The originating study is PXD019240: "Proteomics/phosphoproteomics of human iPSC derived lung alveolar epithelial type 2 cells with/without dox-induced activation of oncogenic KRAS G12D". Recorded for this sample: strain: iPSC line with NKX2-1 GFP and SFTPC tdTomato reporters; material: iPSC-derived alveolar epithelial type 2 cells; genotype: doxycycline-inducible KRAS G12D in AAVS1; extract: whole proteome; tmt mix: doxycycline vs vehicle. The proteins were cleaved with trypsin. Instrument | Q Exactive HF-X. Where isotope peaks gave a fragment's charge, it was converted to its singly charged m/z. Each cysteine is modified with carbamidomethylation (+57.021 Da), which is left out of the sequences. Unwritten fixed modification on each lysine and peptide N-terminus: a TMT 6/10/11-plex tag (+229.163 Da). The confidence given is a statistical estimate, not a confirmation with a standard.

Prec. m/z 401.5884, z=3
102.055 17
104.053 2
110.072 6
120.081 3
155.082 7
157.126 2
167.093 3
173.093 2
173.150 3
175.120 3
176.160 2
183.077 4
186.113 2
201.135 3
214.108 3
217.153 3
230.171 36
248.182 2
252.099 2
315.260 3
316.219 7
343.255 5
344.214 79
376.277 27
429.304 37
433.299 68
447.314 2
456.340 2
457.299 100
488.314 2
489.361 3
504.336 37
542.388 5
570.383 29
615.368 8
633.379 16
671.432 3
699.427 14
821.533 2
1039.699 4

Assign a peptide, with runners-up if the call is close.
NLLEAGK [0.85]; NILEAGK [0.10]
These differ only by I and L, which have the same mass.

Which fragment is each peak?
Imm-E at 102.055, y2^2+ at 217.153, cleaved tag at 230.171, a1 at 316.219, b1 at 344.214, y1 at 376.277, a2 at 429.304, y2 at 433.299, b2 at 457.299, y3 at 504.336, a3 at 542.388, b3 at 570.383, y4-18 at 615.368, y4 at 633.379, a4 at 671.432, b4 at 699.427

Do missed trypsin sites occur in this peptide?
Missed cleavages: none.

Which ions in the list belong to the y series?
y1, y2, y3 and y4.